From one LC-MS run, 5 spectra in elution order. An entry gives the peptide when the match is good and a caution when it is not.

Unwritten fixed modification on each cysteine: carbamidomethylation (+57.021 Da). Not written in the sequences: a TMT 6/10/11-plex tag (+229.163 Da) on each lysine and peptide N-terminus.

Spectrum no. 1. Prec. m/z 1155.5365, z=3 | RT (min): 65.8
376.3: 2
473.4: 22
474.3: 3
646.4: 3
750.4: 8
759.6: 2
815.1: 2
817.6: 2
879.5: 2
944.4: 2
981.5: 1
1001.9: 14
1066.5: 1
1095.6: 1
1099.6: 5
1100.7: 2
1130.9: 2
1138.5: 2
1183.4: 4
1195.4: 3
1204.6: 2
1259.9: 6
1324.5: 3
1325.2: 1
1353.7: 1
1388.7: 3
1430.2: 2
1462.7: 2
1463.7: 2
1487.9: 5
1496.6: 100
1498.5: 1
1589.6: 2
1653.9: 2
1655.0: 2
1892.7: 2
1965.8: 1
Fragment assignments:
- y1, 376.3
- y2, 473.4
- y8, 1204.6
- y10, 1462.7
- y17²⁺, 1183.4
- b4, 646.4
- b9, 1099.6
- b12²⁺, 750.4
- b15²⁺, 944.4
- b16²⁺, 1001.9
- b18²⁺, 1130.9
- b19²⁺, 1195.4
- b20²⁺, 1259.9
- b24²⁺, 1496.6
- y2+i, 474.3
- b9+i, 1100.7
- y10+i, 1463.7
Leading candidate: GPYVLGPADREDEEEDEEEEEQTDPK via the M+1 peak
P(correct): 95%
Protein: 1-phosphatidylinositol 4,5-bisphosphate phosphodiesterase beta-3 (PLCB3, Q01970); Measured neutral mass: 3463.588 Da (M+1 peak); Residues whose order the peaks leave open: G1-V4, L5-D9, R10-D12, E21-D24

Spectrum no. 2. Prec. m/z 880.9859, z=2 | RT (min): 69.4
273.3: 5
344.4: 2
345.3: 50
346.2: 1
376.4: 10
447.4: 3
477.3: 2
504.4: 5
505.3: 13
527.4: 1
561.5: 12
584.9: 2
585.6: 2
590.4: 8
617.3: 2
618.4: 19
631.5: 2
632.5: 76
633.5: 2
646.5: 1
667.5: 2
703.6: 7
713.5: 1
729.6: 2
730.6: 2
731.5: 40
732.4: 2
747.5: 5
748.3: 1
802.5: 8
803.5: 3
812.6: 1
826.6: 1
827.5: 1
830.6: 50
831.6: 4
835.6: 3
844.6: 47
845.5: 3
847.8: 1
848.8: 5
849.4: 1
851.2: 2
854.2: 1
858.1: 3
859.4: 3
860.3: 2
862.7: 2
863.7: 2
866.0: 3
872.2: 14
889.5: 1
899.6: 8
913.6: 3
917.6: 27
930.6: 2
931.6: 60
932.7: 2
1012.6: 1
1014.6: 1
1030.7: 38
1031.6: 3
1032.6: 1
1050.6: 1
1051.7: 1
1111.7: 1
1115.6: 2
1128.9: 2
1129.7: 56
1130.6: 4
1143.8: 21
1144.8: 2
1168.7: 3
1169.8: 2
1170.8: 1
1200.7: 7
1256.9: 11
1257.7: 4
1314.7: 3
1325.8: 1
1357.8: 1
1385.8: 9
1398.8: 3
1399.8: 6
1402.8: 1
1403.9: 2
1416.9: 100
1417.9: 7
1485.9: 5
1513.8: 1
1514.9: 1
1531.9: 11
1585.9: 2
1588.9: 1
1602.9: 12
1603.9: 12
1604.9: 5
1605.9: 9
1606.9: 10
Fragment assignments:
- y1, 376.4
- y2, 447.4
- y3, 504.4
- y4, 561.5
- y5, 632.5
- y6, 747.5
- y7, 844.6
- y8, 931.6
- y9, 1030.7
- y10, 1143.8
- y11, 1256.9
- y12, 1416.9
- b1, 345.3
- b2, 505.3
- b3, 618.4
- b4, 731.5
- b5, 830.6
- b6, 917.6
- b7, 1014.6
- b8, 1129.7
- b9, 1200.7
- b10, 1257.7
- b11, 1314.7
- b12, 1385.8
- y6-NH3, 730.6
- y8-H2O, 913.6
- y12-H2O, 1398.8
- y12-NH3, 1399.8
- b6-H2O, 899.6
- a3, 590.4
- a4, 703.6
- a5, 802.5
- p-H2O²⁺, 872.2
- y5+i, 633.5
- b4+i, 732.4
- y6+i, 748.3
- b5+i, 831.6
- y7+i, 845.5
- y8+i, 932.7
- y9+i, 1031.6
- b8+i, 1130.6
- y10+i, 1144.8
- y12+i, 1417.9
Leading candidate: N(deam)CIIVSPDAGGAK
P(correct): 99%
Precursor error: +1.6 ppm; Measured neutral mass: 1759.957 Da; Residues whose order the peaks leave open: none

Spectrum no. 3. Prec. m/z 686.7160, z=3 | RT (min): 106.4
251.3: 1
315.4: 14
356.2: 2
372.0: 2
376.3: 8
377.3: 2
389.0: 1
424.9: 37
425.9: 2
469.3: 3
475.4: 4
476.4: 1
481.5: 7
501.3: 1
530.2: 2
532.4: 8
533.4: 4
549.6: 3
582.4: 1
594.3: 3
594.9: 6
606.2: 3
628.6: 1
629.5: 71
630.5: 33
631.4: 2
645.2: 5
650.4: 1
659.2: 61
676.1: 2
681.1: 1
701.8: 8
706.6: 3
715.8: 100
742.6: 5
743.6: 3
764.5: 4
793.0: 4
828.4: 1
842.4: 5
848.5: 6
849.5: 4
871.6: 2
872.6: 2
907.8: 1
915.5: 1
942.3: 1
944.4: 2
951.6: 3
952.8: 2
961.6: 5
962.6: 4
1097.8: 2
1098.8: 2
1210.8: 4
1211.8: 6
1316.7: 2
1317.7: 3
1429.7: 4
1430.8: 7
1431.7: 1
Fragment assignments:
- y1, 376.3
- y2, 475.4
- y3, 532.4
- y4, 629.5
- y4²⁺, 315.4
- y5, 742.6
- y6, 871.6
- y8, 1097.8
- y8²⁺, 549.6
- y9, 1210.8
- b5, 848.5
- b5²⁺, 424.9
- b6, 961.6
- b6²⁺, 481.5
- b8²⁺, 594.3
- b9, 1316.7
- b9²⁺, 659.2
- b10, 1429.7
- b10²⁺, 715.8
- b6-NH3, 944.4
- y1+i, 377.3
- y2+i, 476.4
- y3+i, 533.4
- y4+i, 630.5
- y5+i, 743.6
- b5+i, 849.5
Leading candidate: RDTMDLPEELPGVK
P(correct): 99%
Precursor error: +1.4 ppm; Protein: Methylmalonyl-CoA mutase, mitochondrial (MMUT, P22033); Measured neutral mass: 2057.126 Da; Residues whose order the peaks leave open: R1-D5, P7-E8

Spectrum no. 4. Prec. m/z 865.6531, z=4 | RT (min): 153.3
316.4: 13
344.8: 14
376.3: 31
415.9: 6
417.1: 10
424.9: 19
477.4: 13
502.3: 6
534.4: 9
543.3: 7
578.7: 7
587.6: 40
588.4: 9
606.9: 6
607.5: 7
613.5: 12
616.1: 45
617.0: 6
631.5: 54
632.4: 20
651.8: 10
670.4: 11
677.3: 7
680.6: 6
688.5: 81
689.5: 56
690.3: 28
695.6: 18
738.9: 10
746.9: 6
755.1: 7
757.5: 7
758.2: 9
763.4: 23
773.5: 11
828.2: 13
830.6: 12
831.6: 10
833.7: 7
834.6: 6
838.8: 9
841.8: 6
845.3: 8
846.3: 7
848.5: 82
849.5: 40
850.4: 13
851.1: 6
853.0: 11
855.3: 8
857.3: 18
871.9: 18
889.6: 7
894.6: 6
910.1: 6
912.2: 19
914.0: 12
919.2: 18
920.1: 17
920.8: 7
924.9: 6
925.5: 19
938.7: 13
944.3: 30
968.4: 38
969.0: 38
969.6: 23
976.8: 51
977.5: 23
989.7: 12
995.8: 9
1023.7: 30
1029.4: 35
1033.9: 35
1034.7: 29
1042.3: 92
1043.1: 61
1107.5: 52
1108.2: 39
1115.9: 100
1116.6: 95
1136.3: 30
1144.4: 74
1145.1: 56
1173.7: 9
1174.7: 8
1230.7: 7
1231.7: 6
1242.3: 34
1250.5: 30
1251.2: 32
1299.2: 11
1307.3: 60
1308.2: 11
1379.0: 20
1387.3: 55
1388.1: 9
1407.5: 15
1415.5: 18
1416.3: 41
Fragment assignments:
- y1, 376.3
- y2, 477.4
- y3, 534.4
- y4, 631.5
- y4²⁺, 316.4
- y5, 688.5
- y5²⁺, 344.8
- y6, 848.5
- y6²⁺, 424.9
- y9, 1173.7
- y9²⁺, 587.6
- y10, 1230.7
- y10²⁺, 616.1
- b6, 889.6
- b12²⁺, 773.5
- b14²⁺, 912.2
- b15²⁺, 968.4
- b16²⁺, 1042.3
- b17²⁺, 1115.9
- b18²⁺, 1144.4
- b20²⁺, 1250.5
- b23²⁺, 1415.5
- y4-H2O, 613.5
- y5-H2O, 670.4
- y6-H2O, 830.6
- b5-NH3, 757.5
- y4+i, 632.4
- y6+i, 849.5
- y9+i, 1174.7
- y10+i, 1231.7
Leading candidate: SLDQTDMHGDSEYNIM(ox)FGPDICGPGTK
P(correct): 85%
Lower-ranked matches: SLDQTDM(ox)HGDSEYNIMFGPDICGPGTK (10%)
These differ only in where the modification sits.
Precursor error: -0.0 ppm; Protein: Calreticulin (CALR, P27797); Measured neutral mass: 3458.583 Da; Residues whose order the peaks leave open: S1-D6, M7-E12, Y13-N14, P19-D20

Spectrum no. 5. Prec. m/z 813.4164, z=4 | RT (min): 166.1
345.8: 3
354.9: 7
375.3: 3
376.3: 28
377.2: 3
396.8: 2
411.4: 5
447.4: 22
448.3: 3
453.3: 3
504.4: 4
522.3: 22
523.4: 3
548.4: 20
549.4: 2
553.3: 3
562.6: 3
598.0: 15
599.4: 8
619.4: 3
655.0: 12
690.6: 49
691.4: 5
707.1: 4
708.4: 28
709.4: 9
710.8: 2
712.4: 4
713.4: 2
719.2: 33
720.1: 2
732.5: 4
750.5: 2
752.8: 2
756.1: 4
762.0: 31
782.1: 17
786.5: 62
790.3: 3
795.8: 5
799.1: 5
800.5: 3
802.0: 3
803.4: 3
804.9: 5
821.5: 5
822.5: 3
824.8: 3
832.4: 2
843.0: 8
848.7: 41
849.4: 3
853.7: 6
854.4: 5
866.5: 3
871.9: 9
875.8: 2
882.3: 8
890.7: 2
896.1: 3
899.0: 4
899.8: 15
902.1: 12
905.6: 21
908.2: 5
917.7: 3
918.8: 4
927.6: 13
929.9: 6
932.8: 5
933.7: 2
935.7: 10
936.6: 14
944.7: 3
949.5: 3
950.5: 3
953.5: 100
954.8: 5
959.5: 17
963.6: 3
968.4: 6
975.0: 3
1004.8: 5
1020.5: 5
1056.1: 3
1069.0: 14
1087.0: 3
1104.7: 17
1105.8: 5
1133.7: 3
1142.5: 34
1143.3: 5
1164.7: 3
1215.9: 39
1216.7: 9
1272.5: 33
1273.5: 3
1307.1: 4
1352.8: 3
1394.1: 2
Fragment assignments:
- y1, 376.3
- y2, 447.4
- y3, 548.4
- y4, 708.4
- y5, 821.5
- y14²⁺, 908.2
- y15²⁺, 936.6
- b7, 905.6
- b10²⁺, 598.0
- b11²⁺, 655.0
- b12²⁺, 690.6
- b13²⁺, 719.2
- b20²⁺, 1069.0
- b21²⁺, 1142.5
- b22²⁺, 1215.9
- b23²⁺, 1272.5
- y15-H2O²⁺, 927.6
- y1+i, 377.2
- y2+i, 448.3
- y3+i, 549.4
- y4+i, 709.4
- y5+i, 822.5
Leading candidate: HTGPGILSMANAGPNTN(deam)GSQFFICTAK
P(correct): 45%
Lower-ranked matches: HTGPGILSMANAGPN(deam)TNGSQFFICTAK (40%); HTGPGILSMAN(deam)AGPNTNGSQFFICTAK (10%)
These differ only in where the modification sits.
Protein: Peptidyl-prolyl cis-trans isomerase A (PPIA, P62937); Measured neutral mass: 3249.636 Da

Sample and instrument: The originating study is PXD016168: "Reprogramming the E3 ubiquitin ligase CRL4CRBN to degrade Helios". organism=Homo sapiens. Conditions of this sample: run type: fraction series; strain: Jurkat; material: cells; health: T-cell acute lymphoblastic leukemia cell line; time: 4 hours; tmt channels: vehicle (DMSO) x3, ALV1 1 µM, ALV2 1 µM; fraction: 11. Digestion of the proteins employed trypsin. The instrument was Orbitrap Fusion Lumos, and the fragmentation method was CID. Expect fragment mass errors of up to 0.5 m/z.